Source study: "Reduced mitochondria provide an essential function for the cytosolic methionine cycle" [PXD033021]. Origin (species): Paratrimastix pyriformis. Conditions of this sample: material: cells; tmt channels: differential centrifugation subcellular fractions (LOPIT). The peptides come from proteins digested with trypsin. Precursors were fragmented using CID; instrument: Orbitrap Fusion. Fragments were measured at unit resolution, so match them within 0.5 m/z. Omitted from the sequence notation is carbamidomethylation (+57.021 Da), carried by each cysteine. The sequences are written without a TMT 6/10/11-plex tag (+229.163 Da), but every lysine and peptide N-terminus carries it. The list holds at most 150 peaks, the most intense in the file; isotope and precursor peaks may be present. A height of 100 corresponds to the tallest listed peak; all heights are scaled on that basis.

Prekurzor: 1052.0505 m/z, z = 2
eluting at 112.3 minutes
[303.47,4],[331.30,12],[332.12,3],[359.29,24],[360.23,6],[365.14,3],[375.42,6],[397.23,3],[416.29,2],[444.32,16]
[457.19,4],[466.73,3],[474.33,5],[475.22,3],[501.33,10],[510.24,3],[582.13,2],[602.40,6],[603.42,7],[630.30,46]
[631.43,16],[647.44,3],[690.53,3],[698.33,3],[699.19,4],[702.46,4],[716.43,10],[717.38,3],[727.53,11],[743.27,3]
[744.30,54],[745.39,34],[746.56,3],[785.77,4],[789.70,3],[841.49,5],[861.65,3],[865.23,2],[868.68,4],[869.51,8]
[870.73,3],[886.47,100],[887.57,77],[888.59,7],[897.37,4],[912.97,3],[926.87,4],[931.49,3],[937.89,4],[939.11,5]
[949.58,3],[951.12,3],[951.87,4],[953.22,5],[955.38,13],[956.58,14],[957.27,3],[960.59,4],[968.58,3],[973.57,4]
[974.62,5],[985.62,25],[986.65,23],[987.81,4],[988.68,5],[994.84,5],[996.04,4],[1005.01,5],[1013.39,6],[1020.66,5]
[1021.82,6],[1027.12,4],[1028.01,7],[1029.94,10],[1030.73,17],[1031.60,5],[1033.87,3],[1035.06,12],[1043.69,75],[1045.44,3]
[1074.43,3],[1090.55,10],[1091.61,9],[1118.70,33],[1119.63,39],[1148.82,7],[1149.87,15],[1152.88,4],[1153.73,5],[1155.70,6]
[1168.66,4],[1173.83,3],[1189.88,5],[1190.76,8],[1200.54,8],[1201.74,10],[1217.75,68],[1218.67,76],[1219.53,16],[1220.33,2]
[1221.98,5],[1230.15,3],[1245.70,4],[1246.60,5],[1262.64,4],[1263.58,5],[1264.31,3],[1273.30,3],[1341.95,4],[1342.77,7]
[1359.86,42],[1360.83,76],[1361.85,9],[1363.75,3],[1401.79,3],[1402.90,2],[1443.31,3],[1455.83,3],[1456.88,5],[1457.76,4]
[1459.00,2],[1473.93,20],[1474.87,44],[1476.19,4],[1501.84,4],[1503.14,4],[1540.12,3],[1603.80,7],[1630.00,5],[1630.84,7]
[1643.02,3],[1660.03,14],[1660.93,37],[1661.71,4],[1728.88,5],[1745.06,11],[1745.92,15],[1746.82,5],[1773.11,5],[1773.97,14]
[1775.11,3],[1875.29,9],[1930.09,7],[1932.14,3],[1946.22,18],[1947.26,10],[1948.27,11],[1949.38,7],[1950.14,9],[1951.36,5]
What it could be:
1. TIGENPNYVPSVEDALR [0.99]
Mods: only the fixed ones | Intensity explained: 37% | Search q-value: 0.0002 | Protein: Transcriptional regulator ATRX (PAPYR_3869, A0ABQ8UMW2) | Position in protein: 1539-1555 | Measured neutral mass: 2102.086 Da
Interpreted peaks: 331.30 [b1], 359.29 [y3], 360.23 [y3 isotope], 416.29 [a2], 444.32 [b2], 474.33 [y4], 501.33 [b3], 602.40 [a4], 603.42 [y5], 630.30 [b4], 631.43 [b4 isotope], 702.46 [y6], 716.43 [a5], 727.53 [b5-NH3], 744.30 [b5], 841.49 [b6], 869.51 [y8-NH3], 886.47 [y8], 955.38 [b7], 968.58 [y9-NH3], 985.62 [y9], 1090.55 [a8], 1118.70 [b8], 1217.75 [b9], 1245.70 [y11-NH3], 1262.64 [y11], 1342.77 [y12-NH3], 1359.86 [y12], 1401.79 [b11], 1402.90 [b11 isotope], 1455.83 [y13-H2O], 1473.93 [y13], 1630.00 [b13], 1630.84 [b13 isotope], 1660.03 [y15], 1745.06 [b14]